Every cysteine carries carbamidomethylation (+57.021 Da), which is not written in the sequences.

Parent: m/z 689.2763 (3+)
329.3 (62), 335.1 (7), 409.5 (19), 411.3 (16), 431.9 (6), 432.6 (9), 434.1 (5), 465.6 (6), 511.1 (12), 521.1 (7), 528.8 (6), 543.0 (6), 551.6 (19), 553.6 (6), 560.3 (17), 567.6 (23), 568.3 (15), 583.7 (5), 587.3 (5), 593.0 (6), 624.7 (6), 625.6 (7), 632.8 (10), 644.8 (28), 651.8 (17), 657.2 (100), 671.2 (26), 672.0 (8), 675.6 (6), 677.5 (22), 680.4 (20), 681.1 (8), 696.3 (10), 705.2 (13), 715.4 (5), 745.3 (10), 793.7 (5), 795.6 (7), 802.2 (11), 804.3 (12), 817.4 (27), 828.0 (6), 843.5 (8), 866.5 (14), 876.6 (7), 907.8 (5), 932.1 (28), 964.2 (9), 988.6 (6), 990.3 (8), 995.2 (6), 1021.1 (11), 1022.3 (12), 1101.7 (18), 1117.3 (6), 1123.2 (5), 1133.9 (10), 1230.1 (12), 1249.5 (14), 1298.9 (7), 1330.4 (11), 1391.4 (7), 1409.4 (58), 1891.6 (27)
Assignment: CVCGGGNVCGIDCPPQCR [99%]
Modified residues: only the fixed ones | Molecular formula: C78H128N28O28S5 | Theoretical neutral mass: 2064.8056 Da | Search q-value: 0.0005 | Protein: Spider silk-constituting element SpiCE-NMa2A5 (SpiCE-NMa2A5, A0A8X6USZ9) | Residues: 76-93 | Precursor neutral mass: 2064.807 Da | Peptide ends: one end was not made by the enzyme | Stretches of unproven order: C1-G4, G5-N7
Annotated peaks: [(335.1, "y2"), (560.3, "y4"), (657.2, "y5"), (329.3, "y5^2"), (817.4, "y6"), (409.5, "y6^2"), (932.1, "y7"), (551.6, "y9^2"), (681.1, "y11^2"), (795.6, "y14^2"), (804.3, "b8"), (964.2, "b9"), (1021.1, "b10"), (511.1, "b10^2"), (567.6, "b11^2"), (1249.5, "b12"), (1409.4, "b13"), (802.2, "b15^2"), (866.5, "b16^2"), (1891.6, "b17"), (1117.3, "b11-17"), (1391.4, "b13-18"), (696.3, "b13-18^2"), (705.2, "b7 or b13^2")]

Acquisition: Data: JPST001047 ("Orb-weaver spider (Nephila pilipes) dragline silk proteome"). Sample: Nephila pilipes. Recorded for this sample: material: dragline silk. enzyme=trypsin. Which instrument? LTQ Orbitrap. Fragment m/z values are accurate only to about 0.5.